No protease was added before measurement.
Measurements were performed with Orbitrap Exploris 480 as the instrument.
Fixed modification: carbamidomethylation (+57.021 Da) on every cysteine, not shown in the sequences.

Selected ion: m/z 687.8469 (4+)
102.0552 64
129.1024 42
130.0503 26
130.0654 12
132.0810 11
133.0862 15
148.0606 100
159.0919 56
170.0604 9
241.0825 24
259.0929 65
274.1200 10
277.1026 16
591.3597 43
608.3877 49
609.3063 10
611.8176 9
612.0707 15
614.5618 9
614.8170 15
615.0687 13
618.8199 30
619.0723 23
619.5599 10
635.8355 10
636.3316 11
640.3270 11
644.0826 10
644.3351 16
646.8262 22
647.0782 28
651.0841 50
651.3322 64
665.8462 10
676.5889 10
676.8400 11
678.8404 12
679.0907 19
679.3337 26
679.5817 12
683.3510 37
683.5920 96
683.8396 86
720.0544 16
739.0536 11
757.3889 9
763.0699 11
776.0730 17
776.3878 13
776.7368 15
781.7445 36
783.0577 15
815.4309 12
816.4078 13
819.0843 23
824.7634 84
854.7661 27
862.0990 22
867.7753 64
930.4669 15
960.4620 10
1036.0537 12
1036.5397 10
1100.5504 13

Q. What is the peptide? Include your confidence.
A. WSKMDQLAKELTAEKRLEGQEEE (firm)

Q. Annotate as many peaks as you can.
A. 102.0552 is immonium E, 130.0503 is y1-H2O, 148.0606 is y1, 159.0919 is immonium W, 259.0929 is y2-H2O, 274.1200 is b2, 277.1026 is y2, 609.3063 is b10^2, 665.8462 is b11^2, 683.3510 is precursor-H2O^4, 683.5920 is precursor-NH3^4, 683.8396 is precursor-NH3^4 M+1, 720.0544 is b18^3, 739.0536 is b19^3, 757.3889 is y13-H2O^2, 781.7445 is b20^3, 783.0577 is y20^3, 816.4078 is b14^2, 824.7634 is b21^3, 854.7661 is y22^3, 867.7753 is b22^3, 930.4669 is y16^2, 960.4620 is b8

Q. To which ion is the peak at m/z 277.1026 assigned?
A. It is y2 at m/z 277.1026: the last 2 residues (EE), charge 1+.